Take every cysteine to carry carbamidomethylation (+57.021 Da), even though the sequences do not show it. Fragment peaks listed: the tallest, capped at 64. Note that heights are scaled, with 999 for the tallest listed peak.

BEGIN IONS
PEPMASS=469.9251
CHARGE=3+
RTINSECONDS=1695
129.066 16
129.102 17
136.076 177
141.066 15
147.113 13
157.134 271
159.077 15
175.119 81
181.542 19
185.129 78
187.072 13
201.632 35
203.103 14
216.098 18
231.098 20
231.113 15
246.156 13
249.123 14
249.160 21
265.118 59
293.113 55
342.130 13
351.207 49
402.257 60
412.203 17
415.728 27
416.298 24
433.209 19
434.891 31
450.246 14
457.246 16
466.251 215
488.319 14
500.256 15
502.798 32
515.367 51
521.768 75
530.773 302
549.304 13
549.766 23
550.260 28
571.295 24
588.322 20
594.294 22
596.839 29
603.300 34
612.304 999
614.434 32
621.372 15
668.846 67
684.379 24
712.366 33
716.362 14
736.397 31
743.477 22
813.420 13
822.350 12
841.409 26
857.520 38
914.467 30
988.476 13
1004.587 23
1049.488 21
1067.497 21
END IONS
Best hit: TNSTFNQ[Deamidated]VVLKR - medium; TNSTFN[Deamidated]QVVLKR - very low
These differ only in where the modification sits.
From protein: Large ribosomal subunit protein eL18 (RPL18, Q07020) | Protein positions: 39-50 | Species: Homo sapiens
Labelled peaks (top candidate): y1 175.119 | y3 416.298 | y4 515.367 | y5 614.434 | y6 743.477 | y7 857.520 | y8 1004.587 | y8++ 502.798 | y10++ 596.839 | b2 216.098 | y10-NH3++ 588.322

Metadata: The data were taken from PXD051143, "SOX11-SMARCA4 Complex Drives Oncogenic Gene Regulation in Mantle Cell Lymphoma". The sample was taken from Homo sapiens. Recorded for this sample: strain: JVM2; material: nuclear protein extract; genotype: BioID2 only (control); treatment: doxycycline 0.1 ug/mL and biotin 50 uM; time: 24 h; extract: streptavidin pull-down of biotinylated proteins. Digestion enzyme: trypsin. MS/MS on Orbitrap Fusion Lumos, fragmentation by HCD.